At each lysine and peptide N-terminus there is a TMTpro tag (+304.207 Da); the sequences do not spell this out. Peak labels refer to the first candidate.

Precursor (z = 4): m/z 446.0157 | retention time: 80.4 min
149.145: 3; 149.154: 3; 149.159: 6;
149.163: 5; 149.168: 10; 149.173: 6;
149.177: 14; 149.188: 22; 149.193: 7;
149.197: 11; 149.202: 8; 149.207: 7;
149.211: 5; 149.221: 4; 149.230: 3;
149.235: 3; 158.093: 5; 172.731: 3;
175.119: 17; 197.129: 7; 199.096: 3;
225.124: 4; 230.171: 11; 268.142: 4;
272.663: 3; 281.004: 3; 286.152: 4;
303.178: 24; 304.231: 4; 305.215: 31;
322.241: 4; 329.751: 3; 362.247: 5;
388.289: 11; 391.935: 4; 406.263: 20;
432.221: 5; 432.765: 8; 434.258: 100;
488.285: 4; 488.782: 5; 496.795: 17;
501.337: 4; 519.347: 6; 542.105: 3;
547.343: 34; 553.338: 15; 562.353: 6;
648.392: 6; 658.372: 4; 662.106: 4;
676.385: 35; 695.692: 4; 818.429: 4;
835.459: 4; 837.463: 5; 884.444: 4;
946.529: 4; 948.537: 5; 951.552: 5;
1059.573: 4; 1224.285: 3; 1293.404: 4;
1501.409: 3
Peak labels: 158.09 (y(1)-NH3), 175.12 (y(1)), 286.15 (y(2)-NH3), 303.18 (y(2)), 305.22 (intact tag), 406.26 (a(1)), 432.22 (y(3)), 432.77 (y(4)²⁺), 434.26 (b(1)), 488.29 (y(5)-NH3²⁺), 488.78 (y(5)-NH3²⁺ 13C), 496.80 (y(5)²⁺), 519.35 (a(2)), 547.34 (b(2)), 553.34 (y(6)²⁺), 562.35 (KE internal), 648.39 (a(3)), 658.37 (b(3)-H2O), 676.39 (b(3))
Proposed peptide: ELELQKEQR [very strong]
Share of listed intensity explained: 59% | Bond coverage: 8 of 8 | From protein: Spectrin alpha chain, non-erythrocytic 1 (Sptan1, P16546) | Location: 2190-2198 | Taxon: Mus musculus | Neutral mass: 1780.034 Da

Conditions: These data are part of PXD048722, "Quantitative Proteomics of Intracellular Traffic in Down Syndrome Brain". Organism: Mus musculus. Digestion of the proteins employed trypsin. The instrument was Orbitrap Fusion.